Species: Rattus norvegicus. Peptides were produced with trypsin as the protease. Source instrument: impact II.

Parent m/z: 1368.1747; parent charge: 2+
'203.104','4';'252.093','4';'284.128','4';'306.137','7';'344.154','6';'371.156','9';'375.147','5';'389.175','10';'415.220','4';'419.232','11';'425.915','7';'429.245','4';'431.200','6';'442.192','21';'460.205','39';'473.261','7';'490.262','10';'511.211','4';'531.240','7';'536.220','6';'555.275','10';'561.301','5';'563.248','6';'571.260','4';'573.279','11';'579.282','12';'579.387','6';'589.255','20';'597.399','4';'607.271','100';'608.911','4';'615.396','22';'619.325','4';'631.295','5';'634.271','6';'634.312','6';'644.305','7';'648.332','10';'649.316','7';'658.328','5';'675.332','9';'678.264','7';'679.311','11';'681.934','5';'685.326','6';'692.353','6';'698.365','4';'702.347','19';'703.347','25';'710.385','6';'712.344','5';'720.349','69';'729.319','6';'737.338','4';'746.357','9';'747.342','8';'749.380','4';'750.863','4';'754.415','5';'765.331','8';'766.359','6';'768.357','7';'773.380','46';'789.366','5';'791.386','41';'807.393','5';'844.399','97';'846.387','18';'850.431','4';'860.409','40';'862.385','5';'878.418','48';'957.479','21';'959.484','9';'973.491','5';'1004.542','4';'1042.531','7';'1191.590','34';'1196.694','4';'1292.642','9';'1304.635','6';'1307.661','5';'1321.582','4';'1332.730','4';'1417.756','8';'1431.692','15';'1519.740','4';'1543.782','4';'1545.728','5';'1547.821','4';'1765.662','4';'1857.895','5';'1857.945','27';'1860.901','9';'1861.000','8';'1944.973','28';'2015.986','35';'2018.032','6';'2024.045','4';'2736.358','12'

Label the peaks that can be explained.
mz,ion
634.27,y5
747.34,y6 +L
844.40,y7 +P
957.48,y8 +L
1191.59,y10 +SF
1417.76,y12 +LI
1857.95,y16
1944.97,y17 +S
2015.99,y18 +A
460.21,b5
607.27,b6 +F
720.35,b7 +I
791.39,b8 +A
878.42,b9 +S
1431.69,b14
284.13,b3-H2O
371.16,b4-H2O
442.19,b5-H2O
589.26,b6-H2O
702.35,b7-H2O
773.38,b8-H2O
860.41,b9-H2O
850.43,a9

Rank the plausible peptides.
ATESAFIASPEDVLISFLPLAHMFE, confident, 99%